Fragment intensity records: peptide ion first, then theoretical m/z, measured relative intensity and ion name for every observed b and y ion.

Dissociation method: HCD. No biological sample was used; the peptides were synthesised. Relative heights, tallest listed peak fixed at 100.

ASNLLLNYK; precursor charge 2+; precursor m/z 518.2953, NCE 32
147.113;10(y1+) 159.076;23(b2+) 273.119;33(b3+) 310.176;26(y2+) 382.239;2(y6++) 386.203;15(b4+) 424.219;39(y3+) 499.287;3(b5+) 537.303;82(y4+) 650.387;100(y5+)
763.471;38(y6+) 877.514;34(y7+) 889.478;1(b8+) 964.546;10(y8+)

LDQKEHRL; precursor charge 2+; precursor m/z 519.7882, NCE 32
229.118;10(b2+) 288.203;14(y2+) 341.703;8(y5++) 357.177;6(b3+) 405.733;36(y6++) 425.262;54(y3+) 454.241;13(b7++) 463.246;100(y7++) 554.305;62(y4+) 614.314;7(b5+)
682.399;44(y5+) 810.458;21(y6+) 925.485;24(y7+)

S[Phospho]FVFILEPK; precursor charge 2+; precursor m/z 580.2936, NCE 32
147.113;5(y1+) 244.166;83(y2+) 315.074;9(b2+) 373.208;10(y3+) 373.726;1(y6++) 414.142;21(b3+) 423.260;1(y7++) 486.292;22(y4+) 561.211;1(b4+) 599.376;27(y5+)
746.445;100(y6+) 845.513;22(y7+) 992.582;3(y8+)

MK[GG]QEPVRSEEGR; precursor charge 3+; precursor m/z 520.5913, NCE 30
175.119;1(y1+) 232.140;7(y2+) 361.183;2(y3+) 367.183;2(y6++) 374.186;6(b2+) 465.244;23(y8++) 502.244;12(b3+) 529.765;14(y9++) 577.258;3(y5+) 593.794;100(y10++)
600.296;1(b9++) 631.287;2(b4+) 664.817;2(b10++) 714.863;38(y11++) 827.408;1(b6+)